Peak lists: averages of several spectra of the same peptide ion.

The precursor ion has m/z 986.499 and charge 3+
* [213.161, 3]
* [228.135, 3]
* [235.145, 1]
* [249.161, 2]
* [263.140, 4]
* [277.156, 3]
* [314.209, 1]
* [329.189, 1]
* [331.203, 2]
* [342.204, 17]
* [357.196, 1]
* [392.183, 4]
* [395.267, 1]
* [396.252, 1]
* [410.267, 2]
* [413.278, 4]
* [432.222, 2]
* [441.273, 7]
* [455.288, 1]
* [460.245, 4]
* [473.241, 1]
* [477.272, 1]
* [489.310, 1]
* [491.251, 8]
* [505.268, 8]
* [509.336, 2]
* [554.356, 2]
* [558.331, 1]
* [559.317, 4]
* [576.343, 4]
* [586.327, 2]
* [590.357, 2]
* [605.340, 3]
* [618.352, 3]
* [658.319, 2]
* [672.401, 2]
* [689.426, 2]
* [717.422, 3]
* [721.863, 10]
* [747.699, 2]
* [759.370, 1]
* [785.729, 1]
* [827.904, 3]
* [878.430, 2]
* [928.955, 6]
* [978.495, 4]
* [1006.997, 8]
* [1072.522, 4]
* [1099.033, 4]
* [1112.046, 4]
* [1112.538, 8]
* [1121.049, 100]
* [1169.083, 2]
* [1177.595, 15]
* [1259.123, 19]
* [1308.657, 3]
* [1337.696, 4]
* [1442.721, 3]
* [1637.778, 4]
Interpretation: LDLVYLPMGVTTPDIWGGNRTPEQER (99%)
Source protein: Quinoprotein glucose dehydrogenase (gcd, P15877)
Location: 413-438
Order not fixed by the main ion series: L1-L3, P13-D14, I15-R20, P22-E23, Q24-R26
Peak identities: 213.16 int(LV), 235.15 int(VY-CO), 249.16 int(YL-CO), 263.14 int(VY), 277.16 int(YL), 314.21 a3+, 342.20 b3+, 357.20 int(IWG), 413.28 a4+, 432.22 y3+, 441.27 b4+, 489.31 int(LVYL), 491.25 int(DLVY), 586.33 b5-H2O+, 658.32 y5+, 689.43 a6+, 717.42 b6+, 721.86 y12++, 759.37 y6+, 827.90 y14++, 878.43 y15++, 928.96 y16++, 978.50 y17++, 1007.00 y18++, 1072.52 y19++, 1112.05 y20-H2O++, 1112.54 y20-NH3++, 1121.05 y20++, 1169.08 y21-NH3++, 1177.60 y21++, 1259.12 y22++, 1308.66 y23++, 1442.72 y12+, 1637.78 y14-NH3+

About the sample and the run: Source species: Escherichia coli. Fragmentation = HCD.